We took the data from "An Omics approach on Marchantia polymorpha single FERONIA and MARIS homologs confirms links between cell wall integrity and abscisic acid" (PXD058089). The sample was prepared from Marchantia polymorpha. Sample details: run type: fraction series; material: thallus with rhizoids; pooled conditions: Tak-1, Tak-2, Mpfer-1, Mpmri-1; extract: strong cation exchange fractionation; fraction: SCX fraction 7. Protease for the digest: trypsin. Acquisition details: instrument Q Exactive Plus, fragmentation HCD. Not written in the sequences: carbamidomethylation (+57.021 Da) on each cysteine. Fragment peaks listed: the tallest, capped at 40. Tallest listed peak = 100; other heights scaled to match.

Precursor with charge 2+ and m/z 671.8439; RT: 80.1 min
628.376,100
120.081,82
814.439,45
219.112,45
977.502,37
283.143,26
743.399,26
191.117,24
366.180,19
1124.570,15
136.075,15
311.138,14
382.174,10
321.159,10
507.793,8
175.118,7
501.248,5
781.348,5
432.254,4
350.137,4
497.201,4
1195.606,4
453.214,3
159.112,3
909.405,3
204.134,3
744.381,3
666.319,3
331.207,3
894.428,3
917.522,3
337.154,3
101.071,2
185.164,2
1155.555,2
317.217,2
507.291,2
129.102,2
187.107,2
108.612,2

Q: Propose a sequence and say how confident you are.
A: FAFYADPVTGVR
Conf.: high

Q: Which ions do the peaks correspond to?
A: [(120.08, "Imm-F"), (136.08, "Imm-Y"), (175.12, "y1"), (191.12, "a2"), (219.11, "b2"), (283.14, "int FY-CO"), (311.14, "int FY"), (331.21, "y3"), (366.18, "b3"), (382.17, "int AFY"), (432.25, "y4"), (453.21, "int AFYA"), (497.20, "int FYAD"), (628.38, "y6"), (743.40, "y7"), (814.44, "y8"), (977.50, "y9"), (1124.57, "y10"), (1195.61, "y11")]

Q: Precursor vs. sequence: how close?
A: Calculated m/z 671.8431 implies an error of +1.1 ppm.